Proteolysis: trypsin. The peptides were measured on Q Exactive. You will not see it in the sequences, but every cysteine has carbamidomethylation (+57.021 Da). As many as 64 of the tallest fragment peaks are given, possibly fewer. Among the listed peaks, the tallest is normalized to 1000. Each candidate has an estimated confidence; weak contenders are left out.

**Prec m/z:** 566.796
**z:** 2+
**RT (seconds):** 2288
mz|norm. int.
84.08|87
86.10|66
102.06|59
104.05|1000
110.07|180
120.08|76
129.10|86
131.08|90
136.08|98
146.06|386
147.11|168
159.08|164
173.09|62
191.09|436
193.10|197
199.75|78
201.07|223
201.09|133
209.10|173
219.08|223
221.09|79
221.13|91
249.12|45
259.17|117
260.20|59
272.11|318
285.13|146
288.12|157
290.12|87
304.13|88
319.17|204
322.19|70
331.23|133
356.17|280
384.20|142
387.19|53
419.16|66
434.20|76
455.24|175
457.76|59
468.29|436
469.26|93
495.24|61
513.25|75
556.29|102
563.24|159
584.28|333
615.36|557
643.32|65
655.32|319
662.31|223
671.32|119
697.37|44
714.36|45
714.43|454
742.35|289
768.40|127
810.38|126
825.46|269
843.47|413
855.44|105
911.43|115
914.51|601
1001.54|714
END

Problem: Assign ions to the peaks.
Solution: 104.05 M immonium | 1001.54 y9+ | 914.51 y8+ | 615.36 y5+ | 714.43 y6+ | 468.29 y4+ | 191.09 a2+ | 843.47 y7+ | 272.11 b3-H2O+ | 356.17 internal-FHA | 825.46 y7-H2O+ | 219.08 b2+ | 201.07 b2-H2O+ | 110.07 H immonium | 455.24 internal-VFHA | 209.10 internal-HA | 147.11 y1+ | 159.08 internal-SA | 288.12 internal-SAE | 285.13 internal-FH | 384.20 internal-VFH | 201.09 internal-AE | 331.23 y3+ | 469.26 internal-FHAL | 131.08 internal-SA-CO | 84.08 K-NH3 immonium | 290.12 b3+ | 129.10 y1-H2O+ | 120.08 F immonium | 513.25 internal-EVFH | 322.19 internal-HAL | 86.10 L/I immonium | 419.16 b4+ | 173.09 internal-AE-CO | 457.76 y8++ | 102.06 E immonium | 260.20 y2+ | 387.19 internal-SAEV

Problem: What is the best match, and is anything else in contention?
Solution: MSAEVFHALK
Confidence in the match: firm
Another precursor seems to contribute: GYTFVEDSGR/2 at m/z 565.76, with 221.09 b2+ | 319.17 y3+ | 434.20 y4+ | 563.24 y5+ | 662.31 y6+